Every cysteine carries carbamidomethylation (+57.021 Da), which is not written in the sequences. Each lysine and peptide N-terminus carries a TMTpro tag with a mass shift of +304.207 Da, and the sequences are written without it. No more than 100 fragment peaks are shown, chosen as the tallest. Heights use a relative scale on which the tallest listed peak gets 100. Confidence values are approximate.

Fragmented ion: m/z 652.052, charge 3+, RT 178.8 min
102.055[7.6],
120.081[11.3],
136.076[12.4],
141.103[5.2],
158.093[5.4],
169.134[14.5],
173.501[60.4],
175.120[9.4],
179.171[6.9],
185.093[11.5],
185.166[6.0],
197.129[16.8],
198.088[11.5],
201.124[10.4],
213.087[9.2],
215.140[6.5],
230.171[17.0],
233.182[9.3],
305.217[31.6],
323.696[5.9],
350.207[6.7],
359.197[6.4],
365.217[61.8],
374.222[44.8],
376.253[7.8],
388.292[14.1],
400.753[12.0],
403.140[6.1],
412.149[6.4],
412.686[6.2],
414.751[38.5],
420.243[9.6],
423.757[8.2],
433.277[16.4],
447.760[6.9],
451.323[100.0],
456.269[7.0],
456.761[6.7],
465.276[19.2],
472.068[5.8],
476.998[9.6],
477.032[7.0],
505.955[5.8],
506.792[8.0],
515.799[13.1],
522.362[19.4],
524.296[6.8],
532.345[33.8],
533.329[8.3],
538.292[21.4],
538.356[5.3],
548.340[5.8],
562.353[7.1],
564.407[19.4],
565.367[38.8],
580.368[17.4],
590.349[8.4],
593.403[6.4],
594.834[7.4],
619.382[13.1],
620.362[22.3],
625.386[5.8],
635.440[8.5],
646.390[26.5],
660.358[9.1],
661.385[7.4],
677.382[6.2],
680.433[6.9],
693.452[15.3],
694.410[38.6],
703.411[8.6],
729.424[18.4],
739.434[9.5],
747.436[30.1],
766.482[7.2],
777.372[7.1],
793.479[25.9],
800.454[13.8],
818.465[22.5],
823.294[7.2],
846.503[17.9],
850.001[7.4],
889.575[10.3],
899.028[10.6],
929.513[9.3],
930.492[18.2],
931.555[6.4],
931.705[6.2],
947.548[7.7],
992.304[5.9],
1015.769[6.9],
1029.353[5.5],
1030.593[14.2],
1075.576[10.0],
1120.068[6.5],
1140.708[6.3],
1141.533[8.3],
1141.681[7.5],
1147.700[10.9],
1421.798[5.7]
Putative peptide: AGVNTVTTLVENK (confidence 99%)
Modified residues: only the fixed ones
Elemental formula: C73[13C]14H150N18[15N]4O27
Theoretical neutral mass: 1953.1392 Da
Explained intensity: 31%
Backbone bonds with an ion: 11 of 12
Identified fragments: 451.323 [y(1)]; 565.367 [y(2)]; 694.410 [y(3)]; 532.345 [b(3)]; 305.217 [whole tag]; 747.436 [b(5)]; 646.390 [b(4)]; 793.479 [y(4)]; 729.424 [b(5)-H2O]; 846.503 [b(6)]; 433.277 [b(2)]; 1030.593 [b(8)-H2O]; 376.253 [b(1)]; 947.548 [b(7)]; 102.055 [imm(E)]; 677.382 [y(3)-NH3]; 548.340 [y(2)-NH3]

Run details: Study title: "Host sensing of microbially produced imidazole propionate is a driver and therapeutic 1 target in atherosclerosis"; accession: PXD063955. The sample is from Mus musculus. Proteins were cut into peptides with trypsin. Fragmentation: HCD; instrument: Orbitrap Fusion.